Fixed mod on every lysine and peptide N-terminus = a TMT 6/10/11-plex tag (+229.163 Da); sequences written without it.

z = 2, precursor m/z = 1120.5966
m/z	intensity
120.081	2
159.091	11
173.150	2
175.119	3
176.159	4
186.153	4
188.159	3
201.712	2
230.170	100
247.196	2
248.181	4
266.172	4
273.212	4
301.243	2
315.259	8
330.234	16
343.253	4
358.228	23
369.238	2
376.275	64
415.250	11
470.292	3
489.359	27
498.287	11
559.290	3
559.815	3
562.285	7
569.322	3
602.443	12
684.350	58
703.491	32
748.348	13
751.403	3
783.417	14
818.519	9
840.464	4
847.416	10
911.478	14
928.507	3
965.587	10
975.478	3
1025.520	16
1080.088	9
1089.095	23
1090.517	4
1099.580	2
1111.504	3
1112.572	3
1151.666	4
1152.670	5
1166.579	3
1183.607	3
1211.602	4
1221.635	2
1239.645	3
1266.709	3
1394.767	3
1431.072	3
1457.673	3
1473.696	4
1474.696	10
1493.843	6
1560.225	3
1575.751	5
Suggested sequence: QGM(ox)ADVQNWFDTLIK
Match confidence: 99%
Other possibilities: none close
Modified residues: oxidation on M3 | Formula: C95[13C]8H160N22[15N]2O29S | Calculated monoisotopic mass: 2239.1713 Da | Matched intensity: 76% | Bonds covered: 13 of 14 | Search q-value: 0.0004 | Protein: Muscle-specific protein 300 kDa (Msp300, M9MRD1) | Organism: Drosophila melanogaster
Matched peaks: 120.08 imm F, 159.09 imm W, 230.17 tag ion, 330.23 a1+, 358.23 b1+, 376.28 y1+, 415.25 b2+, 489.36 y2+, 498.29 b3-CH4SO+, 562.29 b3+, 569.32 b4-CH4SO+, 602.44 y3+, 684.35 b5-CH4SO+, 703.49 y4+, 748.35 b5+, 783.42 b6-CH4SO+, 818.52 y5+, 847.42 b6+, 911.48 b7-CH4SO+, 965.59 y6+, 975.48 b7+, 1025.52 b8-CH4SO+, 1151.67 y7+, 1152.67 y7+ isotope, 1211.60 b9-CH4SO+, 1473.70 b11-CH4SO+

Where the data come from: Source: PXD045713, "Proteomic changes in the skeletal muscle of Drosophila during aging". The sample was obtained from Drosophila melanogaster. The digest was prepared with trypsin. Setup: Orbitrap Fusion, HCD.